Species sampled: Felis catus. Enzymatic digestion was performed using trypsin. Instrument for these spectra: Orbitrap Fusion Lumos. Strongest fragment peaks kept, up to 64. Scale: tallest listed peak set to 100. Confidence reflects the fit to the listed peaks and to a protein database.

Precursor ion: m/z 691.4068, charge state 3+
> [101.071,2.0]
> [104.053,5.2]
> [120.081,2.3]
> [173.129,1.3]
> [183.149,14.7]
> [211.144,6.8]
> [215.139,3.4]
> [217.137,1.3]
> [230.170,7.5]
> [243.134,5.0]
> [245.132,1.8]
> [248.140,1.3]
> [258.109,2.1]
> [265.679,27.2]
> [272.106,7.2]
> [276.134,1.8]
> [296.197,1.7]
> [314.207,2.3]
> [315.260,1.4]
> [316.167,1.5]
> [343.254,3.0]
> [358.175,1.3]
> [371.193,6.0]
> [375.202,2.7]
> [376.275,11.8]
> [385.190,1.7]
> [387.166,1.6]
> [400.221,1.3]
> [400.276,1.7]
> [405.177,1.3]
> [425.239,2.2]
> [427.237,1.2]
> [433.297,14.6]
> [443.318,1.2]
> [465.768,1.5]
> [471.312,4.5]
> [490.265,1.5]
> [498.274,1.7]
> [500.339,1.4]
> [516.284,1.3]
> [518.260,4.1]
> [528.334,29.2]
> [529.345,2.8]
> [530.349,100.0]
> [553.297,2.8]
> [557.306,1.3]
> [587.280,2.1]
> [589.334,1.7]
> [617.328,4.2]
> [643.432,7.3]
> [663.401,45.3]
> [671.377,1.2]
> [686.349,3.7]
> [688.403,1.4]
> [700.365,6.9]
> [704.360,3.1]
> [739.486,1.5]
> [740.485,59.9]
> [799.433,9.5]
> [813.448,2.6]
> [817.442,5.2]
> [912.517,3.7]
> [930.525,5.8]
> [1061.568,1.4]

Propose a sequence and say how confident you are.
LEQFVSILMASIPLPGK[+229.1629]
Confidence: firm, 99%

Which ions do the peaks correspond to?
m/z 530.349: y3
m/z 740.485: y5
m/z 265.679: y3^2
m/z 183.149: int. IP-CO
m/z 433.297: y2
m/z 376.275: y1
m/z 799.433: b7-H2O
m/z 230.170: cleaved tag
m/z 643.432: y4
m/z 211.144: int. IP
m/z 371.193: b3
m/z 930.525: b8
m/z 817.442: b7
m/z 104.053: imm M
m/z 243.134: b2
m/z 617.328: b5
m/z 518.260: b4
m/z 686.349: b6-H2O
m/z 912.517: b8-H2O
m/z 215.139: a2
m/z 704.360: b6
m/z 375.202: int. QFV
m/z 120.081: imm F
m/z 314.207: int. SIL
m/z 258.109: int. EQ
m/z 101.071: imm Q
m/z 276.134: int. QF
m/z 245.132: int. LM
m/z 296.197: int. SIL-H2O
m/z 589.334: a5
m/z 387.166: int. EQF-H2O
m/z 490.265: a4
m/z 316.167: int. LMA
m/z 1061.568: b9
m/z 217.137: int. LM-CO
m/z 405.177: int. EQF
m/z 248.140: int. QF-CO

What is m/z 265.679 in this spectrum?
The ion y3^2 accounts for m/z 265.679: the last 3 residues (PGK), charge 2+.